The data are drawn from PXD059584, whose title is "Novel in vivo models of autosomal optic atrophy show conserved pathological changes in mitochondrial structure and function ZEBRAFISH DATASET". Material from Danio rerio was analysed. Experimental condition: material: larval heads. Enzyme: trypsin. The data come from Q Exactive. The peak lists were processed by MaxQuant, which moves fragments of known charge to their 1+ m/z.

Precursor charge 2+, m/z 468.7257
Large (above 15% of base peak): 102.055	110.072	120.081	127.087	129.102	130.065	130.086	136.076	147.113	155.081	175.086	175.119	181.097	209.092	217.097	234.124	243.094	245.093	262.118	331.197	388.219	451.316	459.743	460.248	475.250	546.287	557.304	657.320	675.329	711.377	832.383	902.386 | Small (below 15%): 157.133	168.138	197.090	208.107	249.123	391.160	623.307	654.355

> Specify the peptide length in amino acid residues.
Residue count: 9.

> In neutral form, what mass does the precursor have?
It comes to 935.437 Da, via (m/z − 1.00728) × 2.

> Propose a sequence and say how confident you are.
- NFEASGPSK (prob. 0.99)

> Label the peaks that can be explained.
102.06 is E immonium; 120.08 is F immonium; 127.09 is int. GP-CO; 129.10 is y1-H2O; 130.09 is y1-NH3; 147.11 is y1; 155.08 is int. GP; 234.12 is a2; 245.09 is b2-NH3; 262.12 is b2; 331.20 is y3; 388.22 is y4; 391.16 is b3; 475.25 is y5; 546.29 is y6; 657.32 is y7-H2O; 675.33 is y7

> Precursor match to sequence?
Calculation gives m/z 468.7247, hence an error of +2.1 ppm.

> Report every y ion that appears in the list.
y1, y3, y4, y5, y6 and y7.

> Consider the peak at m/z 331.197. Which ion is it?
At m/z 331.197: y3, corresponding to the last 3 residues (PSK), charge 1+.